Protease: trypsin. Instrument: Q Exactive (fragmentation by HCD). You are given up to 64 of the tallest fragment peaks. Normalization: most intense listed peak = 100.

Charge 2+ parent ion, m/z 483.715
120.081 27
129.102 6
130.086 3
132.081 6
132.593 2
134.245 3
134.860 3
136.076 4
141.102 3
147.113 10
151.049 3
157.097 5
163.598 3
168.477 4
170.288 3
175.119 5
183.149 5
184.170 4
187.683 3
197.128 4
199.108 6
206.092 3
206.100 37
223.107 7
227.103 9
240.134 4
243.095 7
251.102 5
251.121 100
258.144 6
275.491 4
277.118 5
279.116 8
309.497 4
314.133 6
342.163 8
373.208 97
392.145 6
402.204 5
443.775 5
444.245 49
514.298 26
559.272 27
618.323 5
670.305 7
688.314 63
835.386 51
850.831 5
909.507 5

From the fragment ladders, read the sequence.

The precursor at m/z 483.715 with charge 2+ has a neutral mass of 965.415 Da.

y series from the C-terminal end, starting value H2O + H+ (19.018):
y1 147.113: +128.095 = K
y3 373.208: +226.095 = a mass that would fit E + P
y4 444.245: +71.037 = A
y5 559.272: +115.027 = D
y6 688.314: +129.042 = E
y7 835.386: +147.072 = F
Going from the last y ion to the whole peptide (MH+): 131.04 = M

Sequence with mass gaps: MFEDA[226.095]K.

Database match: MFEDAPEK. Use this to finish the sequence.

PE weighs 226.095, for the gap of 226.095.
Peptide mass: 965.416 Da (calculated).

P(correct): 0.99
Peak identities: imm(F) (120.081), y1-H2O+ (129.102), y1-NH3+ (130.086), y1+ (147.113), internal-PE-CO (199.108), internal-PE (227.103), a2+ (251.121), y2-H2O+ (258.144), internal-FE (277.118), b2+ (279.116), y3+ (373.208), internal-FED (392.145), y4+ (444.245), y5+ (559.272), y6-H2O+ (670.305), y6+ (688.314), y7+ (835.386)